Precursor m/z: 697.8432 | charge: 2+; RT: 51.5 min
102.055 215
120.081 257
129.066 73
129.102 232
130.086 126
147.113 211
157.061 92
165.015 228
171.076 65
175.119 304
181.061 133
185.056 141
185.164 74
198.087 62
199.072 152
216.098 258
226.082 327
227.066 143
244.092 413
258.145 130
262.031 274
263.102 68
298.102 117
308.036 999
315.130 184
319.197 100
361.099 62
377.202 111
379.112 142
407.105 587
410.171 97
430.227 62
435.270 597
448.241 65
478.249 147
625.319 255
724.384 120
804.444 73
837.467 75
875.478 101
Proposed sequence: NEADQLVFTTEK
Conf.: confident, 99%
Modifications: none; Formula: C60H95N15O23; Calculated mass: 1393.6725 Da; Precursor mass error: -0.5 ppm; Cleavages seen: 8 of 11; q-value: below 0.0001; Organism: Priestia megaterium; Observed mass: 1393.672 Da; Residues the ladder does not order: N1-E2, D4-Q5, T10-E11
Ions assigned:
102.055 215 imm(E)
120.081 257 imm(F)
129.066 73 ?
129.102 232 y1-H2O
130.086 126 y1-NH3
147.113 211 y1
157.061 92 ?
165.015 228 ?
171.076 65 ?
175.119 304 ?
181.061 133 ?
185.056 141 ?
185.164 74 ?
198.087 62 ?
199.072 152 ?
216.098 258 a2
226.082 327 b2-H2O
227.066 143 b2-NH3
244.092 413 b2
258.145 130 y2-H2O
262.031 274 ?
263.102 68 ?
298.102 117 b3-NH3
308.036 999 ?
315.130 184 b3
319.197 100 ?
361.099 62 ?
377.202 111 y3
379.112 142 ?
407.105 587 ?
410.171 97 ?
430.227 62 ?
435.270 597 ?
448.241 65 ?
478.249 147 y4
625.319 255 y5
724.384 120 y6
804.444 73 ?
837.467 75 y7
875.478 101 ?

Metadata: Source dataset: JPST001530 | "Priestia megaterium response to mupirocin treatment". Sample: Priestia megaterium NBRC 15308 = ATCC 14581. Sample conditions: strain: NBRC 15308 (ATCC 14581). The proteins underwent trypsin digestion. The instrument was Q Exactive.